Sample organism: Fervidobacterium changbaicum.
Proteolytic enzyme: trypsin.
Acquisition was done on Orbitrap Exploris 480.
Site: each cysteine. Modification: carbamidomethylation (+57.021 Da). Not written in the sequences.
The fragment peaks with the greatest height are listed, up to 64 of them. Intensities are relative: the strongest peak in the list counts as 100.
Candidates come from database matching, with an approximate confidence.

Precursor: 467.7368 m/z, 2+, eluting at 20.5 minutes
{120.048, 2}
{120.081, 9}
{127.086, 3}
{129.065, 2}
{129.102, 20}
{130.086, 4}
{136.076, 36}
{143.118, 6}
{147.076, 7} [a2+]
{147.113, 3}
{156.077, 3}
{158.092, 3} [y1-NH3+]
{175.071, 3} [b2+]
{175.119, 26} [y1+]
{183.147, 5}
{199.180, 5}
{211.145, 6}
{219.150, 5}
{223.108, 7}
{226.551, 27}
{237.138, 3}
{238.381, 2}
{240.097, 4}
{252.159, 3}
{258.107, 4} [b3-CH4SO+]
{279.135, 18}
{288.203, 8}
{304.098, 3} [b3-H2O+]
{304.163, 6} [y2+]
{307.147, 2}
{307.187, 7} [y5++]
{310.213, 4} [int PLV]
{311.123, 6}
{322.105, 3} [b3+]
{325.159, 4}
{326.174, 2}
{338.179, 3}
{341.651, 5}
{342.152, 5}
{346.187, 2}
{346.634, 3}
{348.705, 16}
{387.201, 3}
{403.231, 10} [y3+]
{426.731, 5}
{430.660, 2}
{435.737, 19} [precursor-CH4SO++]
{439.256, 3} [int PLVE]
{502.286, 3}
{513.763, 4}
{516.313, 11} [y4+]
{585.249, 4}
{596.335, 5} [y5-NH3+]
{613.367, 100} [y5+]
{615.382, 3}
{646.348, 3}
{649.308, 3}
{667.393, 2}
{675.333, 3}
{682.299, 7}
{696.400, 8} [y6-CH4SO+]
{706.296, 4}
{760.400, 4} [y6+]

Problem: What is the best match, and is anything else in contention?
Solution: SSM[+15.9949]PLVER
Confidence: 99%
Other contenders: nothing close

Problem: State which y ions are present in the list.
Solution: y1, y2, y3, y4, y5 and y6.

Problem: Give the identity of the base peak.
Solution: The ion observed at m/z 613.367 is y5+. It represents the last 5 residues (PLVER), charge 1+.

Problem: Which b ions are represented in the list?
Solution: b2 and b3.

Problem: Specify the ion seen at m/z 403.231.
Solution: The ion y3+ accounts for m/z 403.231: the last 3 residues (VER), charge 1+.